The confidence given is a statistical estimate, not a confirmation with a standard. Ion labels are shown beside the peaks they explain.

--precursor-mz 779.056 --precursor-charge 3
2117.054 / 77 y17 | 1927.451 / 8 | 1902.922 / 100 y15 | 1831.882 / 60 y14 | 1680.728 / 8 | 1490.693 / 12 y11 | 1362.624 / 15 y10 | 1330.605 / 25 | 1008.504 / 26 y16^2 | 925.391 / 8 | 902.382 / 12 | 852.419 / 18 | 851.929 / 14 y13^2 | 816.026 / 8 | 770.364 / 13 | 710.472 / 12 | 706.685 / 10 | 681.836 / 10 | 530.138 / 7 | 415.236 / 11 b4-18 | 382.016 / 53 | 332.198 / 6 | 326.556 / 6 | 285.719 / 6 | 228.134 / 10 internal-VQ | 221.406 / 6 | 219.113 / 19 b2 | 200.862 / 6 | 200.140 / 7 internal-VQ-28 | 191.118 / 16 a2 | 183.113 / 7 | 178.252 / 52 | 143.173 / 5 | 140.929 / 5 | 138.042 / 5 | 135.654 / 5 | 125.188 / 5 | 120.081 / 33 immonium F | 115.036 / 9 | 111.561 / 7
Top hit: FATLAELVQYYM[+57.0215]EHHGQLK (confidence 20%); else FATLAELVQYYMEH[+57.0215]HGQLK (confidence 10%); else FATLAELVQYYMEHH[+57.0215]GQLK (confidence 10%)
These differ only in where the modification sits.
Observed mass: 2334.146 Da

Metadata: The sample comes from Homo sapiens. Conditions of this sample: strain: Jurkat T cells with heavy-labelled Raji B cells; material: PD-1-OST affinity-purified complexes from cell lysate; extract: Strep-Tactin affinity purification. Enzyme: trypsin. The mass spectrometer was Orbitrap Fusion Lumos. Fragments with a clear isotope pattern were recalculated as singly charged ions.